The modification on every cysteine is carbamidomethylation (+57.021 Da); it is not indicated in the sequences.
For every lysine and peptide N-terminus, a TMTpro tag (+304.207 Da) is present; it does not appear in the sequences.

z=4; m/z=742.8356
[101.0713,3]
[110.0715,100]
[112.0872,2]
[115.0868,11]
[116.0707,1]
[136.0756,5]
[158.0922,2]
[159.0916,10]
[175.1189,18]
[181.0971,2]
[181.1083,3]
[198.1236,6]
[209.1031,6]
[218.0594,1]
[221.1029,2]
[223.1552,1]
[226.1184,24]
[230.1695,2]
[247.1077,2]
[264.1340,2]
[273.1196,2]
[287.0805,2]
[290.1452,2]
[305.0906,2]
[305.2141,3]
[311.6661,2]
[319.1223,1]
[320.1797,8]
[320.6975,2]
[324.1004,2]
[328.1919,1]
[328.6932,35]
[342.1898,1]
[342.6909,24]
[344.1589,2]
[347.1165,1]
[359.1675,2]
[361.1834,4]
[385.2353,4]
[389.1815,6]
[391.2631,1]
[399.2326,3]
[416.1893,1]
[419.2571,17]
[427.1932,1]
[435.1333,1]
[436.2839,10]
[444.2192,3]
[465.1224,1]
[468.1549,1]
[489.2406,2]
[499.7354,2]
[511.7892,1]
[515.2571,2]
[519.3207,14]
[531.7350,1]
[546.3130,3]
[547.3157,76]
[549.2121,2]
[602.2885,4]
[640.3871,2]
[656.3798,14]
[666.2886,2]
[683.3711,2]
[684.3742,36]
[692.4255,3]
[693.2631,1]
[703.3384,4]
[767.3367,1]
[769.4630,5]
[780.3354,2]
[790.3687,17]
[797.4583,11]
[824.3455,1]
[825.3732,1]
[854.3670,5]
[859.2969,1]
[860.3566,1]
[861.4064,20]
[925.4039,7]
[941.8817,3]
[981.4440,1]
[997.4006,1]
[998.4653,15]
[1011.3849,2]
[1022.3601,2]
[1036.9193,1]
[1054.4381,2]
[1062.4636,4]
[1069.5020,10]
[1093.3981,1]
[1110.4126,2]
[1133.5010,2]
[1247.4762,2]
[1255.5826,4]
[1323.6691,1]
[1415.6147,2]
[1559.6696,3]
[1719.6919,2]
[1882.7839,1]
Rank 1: NQHIPQYCGSCWAHASTSAM[Oxidation]ADR
Conf.: 99%
Modified residues: oxidation on M20; Formula: C117[13C]7H187N37[15N]2O40S3; Intensity explained: 81%; Bonds covered: 15 of 22; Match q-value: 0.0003; From protein: Cathepsin Z (CTSZ, Q9UBR2); Observed mass: 2967.313 Da; Residues whose order the peaks leave open: P5-Q6, Y7-C11, S18-M20
Assignments:
| m/z | ion |
|---|---|
| 101.0713 | Imm-Q |
| 110.0715 | Imm-H |
| 112.0872 | Imm-R-NH3 |
| 136.0756 | Imm-Y |
| 158.0922 | y1-NH3 |
| 159.0916 | Imm-W |
| 175.1189 | y1 |
| 181.0971 | y3(2+) |
| 181.1083 | AH-CO internal |
| 198.1236 | PQ-CO internal |
| 209.1031 | AH internal |
| 218.0594 | CG internal |
| 226.1184 | PQ internal |
| 273.1196 | y2-NH3 |
| 287.0805 | CGS-H2O internal |
| 290.1452 | y2 |
| 305.0906 | CGS internal |
| 305.2141 | whole tag |
| 319.1223 | CW-CO internal |
| 324.1004 | YC internal |
| 342.6909 | b3(2+) |
| 344.1589 | y3-NH3 |
| 347.1165 | CW internal |
| 361.1834 | y3 |
| 389.1815 | PQY internal |
| 391.2631 | a1 |
| 399.2326 | b4(2+) |
| 419.2571 | b1 |
| 444.2192 | y4-CH4SO |
| 465.1224 | CGSC internal |
| 468.1549 | YCGS internal |
| 499.7354 | y10-CH4SO(2+) |
| 511.7892 | b6(2+) |
| 515.2571 | y5-CH4SO |
| 519.3207 | a2 |
| 531.7350 | y10(2+) |
| 547.3157 | b2 |
| 549.2121 | PQYC internal |
| 602.2885 | y6-CH4SO |
| 656.3798 | a3 |
| 666.2886 | y6 |
| 684.3742 | b3 |
| 693.2631 | PQYCGS internal |
| 703.3384 | y7-CH4SO |
| 767.3367 | y7 |
| 769.4630 | a4 |
| 790.3687 | y8-CH4SO |
| 797.4583 | b4 |
| 825.3732 | b11(2+) |
| 854.3670 | y8 |
| 861.4064 | y9-CH4SO |
| 925.4039 | y9 |
| 998.4653 | y10-CH4SO |
| 1062.4636 | y10 |
| 1069.5020 | y11-CH4SO |
| 1133.5010 | y11 |
| 1255.5826 | y12-CH4SO |
| 1415.6147 | y13-CH4SO |
| 1559.6696 | y15-CH4SO |
| 1719.6919 | y16-CH4SO |

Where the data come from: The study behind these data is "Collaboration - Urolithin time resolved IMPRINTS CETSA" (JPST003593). The sample was taken from Homo sapiens. Sample conditions: strain: HEK293; material: cells; fraction: 8. The enzyme used for digestion was trypsin. Fragmentation was carried out by HCD, with Q Exactive as the instrument.